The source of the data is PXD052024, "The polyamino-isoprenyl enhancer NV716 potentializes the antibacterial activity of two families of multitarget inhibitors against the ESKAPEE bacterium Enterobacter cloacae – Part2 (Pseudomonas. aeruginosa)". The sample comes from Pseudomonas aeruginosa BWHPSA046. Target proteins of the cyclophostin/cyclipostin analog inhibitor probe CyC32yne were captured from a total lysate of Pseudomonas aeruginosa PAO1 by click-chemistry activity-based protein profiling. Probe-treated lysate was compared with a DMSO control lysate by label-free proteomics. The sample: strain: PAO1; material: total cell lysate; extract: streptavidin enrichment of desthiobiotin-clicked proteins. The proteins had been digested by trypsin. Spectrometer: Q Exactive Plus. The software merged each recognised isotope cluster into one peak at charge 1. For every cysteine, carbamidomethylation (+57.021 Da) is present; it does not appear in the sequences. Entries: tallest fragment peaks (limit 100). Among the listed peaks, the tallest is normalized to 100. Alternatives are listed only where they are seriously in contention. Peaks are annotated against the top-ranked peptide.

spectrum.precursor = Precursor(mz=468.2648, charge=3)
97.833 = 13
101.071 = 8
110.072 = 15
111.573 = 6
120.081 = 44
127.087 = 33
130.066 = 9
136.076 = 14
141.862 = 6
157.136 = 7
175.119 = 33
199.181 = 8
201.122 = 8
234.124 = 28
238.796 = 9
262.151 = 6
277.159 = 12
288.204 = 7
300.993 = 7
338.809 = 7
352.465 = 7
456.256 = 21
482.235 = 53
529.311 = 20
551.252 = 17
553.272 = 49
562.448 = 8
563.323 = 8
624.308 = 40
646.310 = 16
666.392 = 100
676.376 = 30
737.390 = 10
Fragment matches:
m/z 175.12: y1
m/z 262.15: y2
m/z 482.24: y4
m/z 553.27: y5
m/z 624.31: y6
m/z 737.39: y7
m/z 456.26: b4
m/z 277.16: b5++
m/z 666.39: b6
m/z 127.09: b2-NH3++
m/z 136.08: Imm-Y
Interpretation: RLDAPLLAAGYSR
Confidence: 0.99
Modifications: none; Formula: C62H103N19O18; Theoretical neutral mass: 1401.7728 Da; Error: -0.2 ppm; Bond coverage: 8 of 12; Order not fixed by the main ion series: R1-A4, G10-Y11